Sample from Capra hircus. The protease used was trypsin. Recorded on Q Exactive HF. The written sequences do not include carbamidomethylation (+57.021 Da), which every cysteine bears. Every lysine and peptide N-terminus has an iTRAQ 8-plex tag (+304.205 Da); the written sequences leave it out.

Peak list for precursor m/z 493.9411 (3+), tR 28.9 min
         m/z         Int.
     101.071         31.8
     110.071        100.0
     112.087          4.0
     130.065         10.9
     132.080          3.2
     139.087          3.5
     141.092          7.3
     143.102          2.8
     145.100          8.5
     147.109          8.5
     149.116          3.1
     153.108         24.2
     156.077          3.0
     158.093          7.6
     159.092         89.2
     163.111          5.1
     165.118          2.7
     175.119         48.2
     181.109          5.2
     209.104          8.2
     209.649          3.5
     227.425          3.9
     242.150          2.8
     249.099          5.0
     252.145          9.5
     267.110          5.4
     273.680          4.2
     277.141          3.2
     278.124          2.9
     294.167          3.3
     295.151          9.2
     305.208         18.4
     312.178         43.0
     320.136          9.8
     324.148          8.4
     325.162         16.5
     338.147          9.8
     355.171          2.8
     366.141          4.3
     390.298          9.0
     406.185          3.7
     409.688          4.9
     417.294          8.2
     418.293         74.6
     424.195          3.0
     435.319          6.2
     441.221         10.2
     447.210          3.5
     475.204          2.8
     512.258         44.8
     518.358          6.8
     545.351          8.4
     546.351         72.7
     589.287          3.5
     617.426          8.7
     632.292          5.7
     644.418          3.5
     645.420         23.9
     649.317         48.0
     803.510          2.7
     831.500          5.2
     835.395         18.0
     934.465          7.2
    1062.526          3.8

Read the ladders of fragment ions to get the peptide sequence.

The precursor is at m/z 493.9411, its charge is 3+, and its neutral mass is 1478.801 Da.

With water plus a proton (19.018) as the starting point, the y ladder from the C-terminus reads:
y1 175.119: +156.101 = R
y2 312.178: +137.059 = H
y3 441.221: +129.043 = E
y4 512.258: +71.037 = A
y5 649.317: +137.059 = H
y6 835.395: +186.078 = W
y7 934.465: +99.070 = V
y8 1062.526: +128.061 = Q
From the last y ion to the whole peptide (MH+): 417.28 = L/I with the terminal +304.21

In the b series, reading runs from the N-terminus and begins at a proton (1.007):
b1 418.293: +417.286 = L/I with the terminal +304.21
b2 546.351: +128.058 = Q
b3 645.420: +99.069 = V
b4 831.500: +186.080 = W

The matching sequence is IQVWHAEHR, which has a calculated mass of 1478.805 Da. These steps cannot tell L from I.

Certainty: 99%
Peak assignments:
101.071 → Q immonium
110.071 → H immonium
112.087 → R-NH3 immonium
158.093 → y1-NH3
159.092 → W immonium
175.119 → y1
181.109 → internal HA-CO
209.104 → internal HA
249.099 → internal EH-H2O
267.110 → internal EH
294.167 → y2-H2O
295.151 → y2-NH3
312.178 → y2
320.136 → internal HAE-H2O
324.148 → internal WH
325.162 → y5²⁺
338.147 → internal HAE
390.298 → a1
409.688 → y6-NH3²⁺
418.293 → b1
424.195 → y3-NH3
441.221 → y3
475.204 → internal HAEH
512.258 → y4
518.358 → a2
546.351 → b2
617.426 → a3
632.292 → y5-NH3
645.420 → b3
649.317 → y5
803.510 → a4
831.500 → b4
835.395 → y6
934.465 → y7
1062.526 → y8